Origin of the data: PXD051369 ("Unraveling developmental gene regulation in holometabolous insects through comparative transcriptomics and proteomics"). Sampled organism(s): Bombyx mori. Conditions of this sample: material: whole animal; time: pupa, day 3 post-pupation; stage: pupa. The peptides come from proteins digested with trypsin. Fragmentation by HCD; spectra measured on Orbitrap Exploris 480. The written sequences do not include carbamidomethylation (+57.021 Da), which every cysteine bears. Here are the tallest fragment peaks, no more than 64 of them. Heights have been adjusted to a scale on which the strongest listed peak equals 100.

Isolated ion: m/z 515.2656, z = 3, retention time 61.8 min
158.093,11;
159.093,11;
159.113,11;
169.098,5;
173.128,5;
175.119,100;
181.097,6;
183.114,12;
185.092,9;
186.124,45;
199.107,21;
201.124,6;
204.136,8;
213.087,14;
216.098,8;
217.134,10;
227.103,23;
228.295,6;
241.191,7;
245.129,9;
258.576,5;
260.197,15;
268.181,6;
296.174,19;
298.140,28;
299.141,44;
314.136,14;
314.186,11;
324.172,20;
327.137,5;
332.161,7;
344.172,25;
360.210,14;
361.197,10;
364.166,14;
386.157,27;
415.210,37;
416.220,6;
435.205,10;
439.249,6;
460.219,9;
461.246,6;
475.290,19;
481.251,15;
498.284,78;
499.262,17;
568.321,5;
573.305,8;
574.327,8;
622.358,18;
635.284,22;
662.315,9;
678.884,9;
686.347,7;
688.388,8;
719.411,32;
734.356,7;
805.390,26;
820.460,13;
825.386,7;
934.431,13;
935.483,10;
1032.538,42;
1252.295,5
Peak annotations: 260.197 is y2 +LK | 475.290 is y4 +SQ | 622.358 is y5 +F | 719.411 is y6 +P | 360.210 is y6^2+ | 820.460 is y7 +T | 935.483 is y8 +D | 1032.538 is y9 +P | 327.137 is b2 +YY | 825.386 is b7 | 299.141 is a2 | 314.136 is int(PDT) | 332.161 is int(PFS) | 460.219 is int(PFSQ) | 573.305 is int(PFSQL)
Top candidate: YYGKPDTPFSQLK
Match confidence: 0.99
Modified residues: none; Chemical formula: C73H106N16O21; Theoretical neutral mass: 1542.7718 Da; Mass error: +2.0 ppm; Intensity explained: 25%; Backbone bonds with an ion: 8 of 12; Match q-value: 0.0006; Source protein: Mitochondrial ATP synthase F chain (A0A8R2AQH8); Taxon: Bombyx mori; Residues whose order the peaks leave open: G3-K4, S10-Q11, L12-K13